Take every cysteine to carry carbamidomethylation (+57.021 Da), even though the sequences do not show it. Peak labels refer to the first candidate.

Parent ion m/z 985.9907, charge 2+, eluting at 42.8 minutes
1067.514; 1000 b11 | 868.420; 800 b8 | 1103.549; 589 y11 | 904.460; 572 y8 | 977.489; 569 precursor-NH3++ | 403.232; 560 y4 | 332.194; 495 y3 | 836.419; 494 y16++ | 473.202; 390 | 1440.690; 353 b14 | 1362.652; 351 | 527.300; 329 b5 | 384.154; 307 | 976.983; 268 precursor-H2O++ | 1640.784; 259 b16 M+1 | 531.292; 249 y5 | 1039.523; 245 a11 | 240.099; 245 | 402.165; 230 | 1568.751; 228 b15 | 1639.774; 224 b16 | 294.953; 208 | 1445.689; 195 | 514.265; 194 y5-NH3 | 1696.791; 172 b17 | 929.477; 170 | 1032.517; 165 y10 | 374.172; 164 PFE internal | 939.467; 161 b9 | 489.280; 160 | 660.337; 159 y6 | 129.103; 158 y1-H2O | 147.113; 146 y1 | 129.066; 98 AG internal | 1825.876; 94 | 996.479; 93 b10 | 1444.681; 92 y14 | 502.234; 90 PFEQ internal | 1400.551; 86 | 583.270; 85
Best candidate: LGEARPEDAGAPFEQAGQK
Match confidence: very high, 99%
Other contenders: none
PTMs: none
Formula: C84H131N25O30
Theoretical neutral mass: 1969.9494 Da
Matched intensity: 78%
Taxon: Homo sapiens
Measured neutral mass: 1969.967 Da

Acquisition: The biological material was derived from Homo sapiens. The technique used to fragment the peptides was HCD.